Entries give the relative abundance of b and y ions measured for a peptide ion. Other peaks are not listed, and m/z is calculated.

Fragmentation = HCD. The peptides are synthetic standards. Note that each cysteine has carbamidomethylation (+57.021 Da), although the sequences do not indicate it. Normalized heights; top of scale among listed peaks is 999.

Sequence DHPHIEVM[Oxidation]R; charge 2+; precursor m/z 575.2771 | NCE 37
175.12 320 y1
253.09 999 b2
350.15 56 b3
400.71 310 y6²⁺
449.23 250 y7²⁺
550.27 68 y4
663.35 148 y5
800.41 130 y6
897.46 232 y7

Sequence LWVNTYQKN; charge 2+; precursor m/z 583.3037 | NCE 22
133.06 89 y1
261.16 195 y2
300.17 921 b2
389.21 61 y3
399.24 170 b3
433.72 37 y7²⁺
513.28 42 b4
517.28 25 b8²⁺
526.76 143 y8²⁺
552.28 104 y4
614.33 35 b5
653.33 87 y5
767.37 465 y6
777.39 49 b6
866.44 999 y7
905.45 80 b7
1033.55 57 b8
1052.52 91 y8

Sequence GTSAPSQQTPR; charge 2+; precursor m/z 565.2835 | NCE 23
159.08 57 b2
246.11 35 b3
272.17 88 y2
317.15 243 b4
373.22 44 y3
407.21 597 y7²⁺
414.20 20 b5
442.73 197 y8²⁺
486.25 167 y9²⁺
501.28 35 y4
629.34 18 y5
716.37 53 y6
813.42 999 y7
858.40 28 b9
884.46 48 y8
971.49 47 y9

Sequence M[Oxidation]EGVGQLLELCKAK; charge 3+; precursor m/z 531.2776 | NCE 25
147.11 67 y1
218.15 36 y2
253.64 5 y4²⁺
277.09 180 b2
310.18 53 y5²⁺
334.11 49 b3
346.24 26 y3
374.70 56 y6²⁺
431.25 162 y7²⁺
433.18 59 b4
487.79 124 y8²⁺
490.20 18 b5
506.28 142 y4
551.82 60 y9²⁺
580.33 608 y10²⁺
618.26 169 b6
619.36 187 y5
629.86 150 y11²⁺
658.37 999 y12²⁺
722.90 261 y13²⁺
731.34 181 b7
748.40 383 y6
844.42 16 b8
861.49 165 y7
973.47 19 b9
974.57 49 y8
1086.55 4 b10
1159.65 10 y10
1246.58 4 b11

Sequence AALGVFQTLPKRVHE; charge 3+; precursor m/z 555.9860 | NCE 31
143.08 167 b2
148.06 57 y1
256.17 47 b3
285.12 41 y2
313.19 48 b4
383.22 18 y6²⁺
384.19 8 y3
412.26 13 b5
439.76 11 y7²⁺
490.29 30 y8²⁺
540.29 17 y4
554.32 106 y9²⁺
627.85 377 y10²⁺
668.38 16 y5
677.39 162 y11²⁺
705.90 999 y12²⁺
762.44 399 y13²⁺
765.44 185 y6
797.96 53 y14²⁺
878.52 50 y7
979.57 64 y8
1107.63 20 y9
1126.66 8 b11
1254.70 8 y10

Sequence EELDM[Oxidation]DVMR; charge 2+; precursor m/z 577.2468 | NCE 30
175.12 367 y1
259.09 407 b2
306.16 423 y2
334.15 56 y5²⁺
391.66 144 y6²⁺
405.23 288 y3
448.20 283 y7²⁺
520.25 503 y4
667.29 524 y5
782.32 999 y6
895.40 445 y7
1024.44 18 y8